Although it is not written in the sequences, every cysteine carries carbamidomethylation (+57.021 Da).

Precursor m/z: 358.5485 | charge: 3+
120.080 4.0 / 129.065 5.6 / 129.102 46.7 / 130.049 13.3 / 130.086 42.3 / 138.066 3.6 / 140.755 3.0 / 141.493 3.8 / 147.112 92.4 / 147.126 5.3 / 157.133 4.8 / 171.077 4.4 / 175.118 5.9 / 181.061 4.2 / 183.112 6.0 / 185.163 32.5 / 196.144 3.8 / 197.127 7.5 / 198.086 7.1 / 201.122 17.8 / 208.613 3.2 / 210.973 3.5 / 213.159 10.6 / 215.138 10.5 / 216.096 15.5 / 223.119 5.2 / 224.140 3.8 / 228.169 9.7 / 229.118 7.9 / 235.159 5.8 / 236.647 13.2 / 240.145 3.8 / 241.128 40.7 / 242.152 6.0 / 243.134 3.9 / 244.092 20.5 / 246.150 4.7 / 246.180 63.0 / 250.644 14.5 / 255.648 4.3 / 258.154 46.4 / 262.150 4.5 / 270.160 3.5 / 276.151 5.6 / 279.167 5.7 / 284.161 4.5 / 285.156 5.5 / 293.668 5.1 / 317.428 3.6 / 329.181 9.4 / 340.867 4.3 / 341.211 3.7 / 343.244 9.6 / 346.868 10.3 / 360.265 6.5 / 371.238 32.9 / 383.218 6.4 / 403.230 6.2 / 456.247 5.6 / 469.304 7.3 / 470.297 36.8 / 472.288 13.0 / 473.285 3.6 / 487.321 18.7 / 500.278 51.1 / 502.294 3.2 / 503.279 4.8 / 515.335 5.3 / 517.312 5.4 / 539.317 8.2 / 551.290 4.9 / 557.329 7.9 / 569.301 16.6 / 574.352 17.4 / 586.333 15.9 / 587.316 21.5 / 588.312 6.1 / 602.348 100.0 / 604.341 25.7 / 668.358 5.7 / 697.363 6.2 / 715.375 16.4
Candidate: TRLESQIVK
Confidence: high
Error: -0.4 ppm
Share of listed intensity explained: 62%
Backbone bonds with an ion: 7 of 8
Source protein: UDP-Glucose Glycoprotein glucosylTransferase (uggt-1, Q9GPA0)
Stretches of unproven order: T1-R2
Matched peaks:
129.102  y1-H2O
130.086  y1-NH3
147.112  y1
185.163  IV-CO internal
198.086  SQ-H2O internal
213.159  IV internal
215.138  LE-CO internal
216.096  SQ internal
228.169  y2-H2O
240.145  b2-H2O
241.128  b2-NH3
243.134  LE internal
246.180  y2
250.644  b4++
258.154  b2
279.167  y5-NH3++
285.156  b5-H2O++
329.181  SQI internal
343.244  a3
371.238  b3
470.297  y4-NH3
472.288  a4
487.321  y4
500.278  b4
557.329  y5-NH3
569.301  b5-H2O
574.352  y5
587.316  b5
697.363  b6-H2O
715.375  b6

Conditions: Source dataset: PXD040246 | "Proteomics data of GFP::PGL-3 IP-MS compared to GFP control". Sample organism: Caenorhabditis elegans. The sample: material: embryos; treatment: heat stress (26 °C); extract: GFP-Trap immunoprecipitation. Digest: trypsin. Data were collected with HCD fragmentation on Orbitrap Exploris 480.